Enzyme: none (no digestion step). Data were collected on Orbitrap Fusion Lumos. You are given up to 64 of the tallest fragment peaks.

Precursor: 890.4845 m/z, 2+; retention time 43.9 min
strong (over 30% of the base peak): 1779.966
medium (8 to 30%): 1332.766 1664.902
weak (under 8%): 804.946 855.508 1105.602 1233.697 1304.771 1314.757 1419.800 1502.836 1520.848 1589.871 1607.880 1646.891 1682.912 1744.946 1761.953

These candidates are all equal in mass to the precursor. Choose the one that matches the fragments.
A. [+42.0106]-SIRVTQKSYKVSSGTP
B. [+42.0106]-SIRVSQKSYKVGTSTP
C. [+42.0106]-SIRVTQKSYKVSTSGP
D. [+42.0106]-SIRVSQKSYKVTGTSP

C

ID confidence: 0.98
Peak assignments: b7 855.508, b9 1105.602, b10 1233.697, a11 1304.771, b11-H2O 1314.757, b11 1332.766, b12 1419.800, b13-H2O 1502.836, b13 1520.848, b14-H2O 1589.871, b14 1607.880, b15-H2O 1646.891, b15 1664.902, prec 1779.966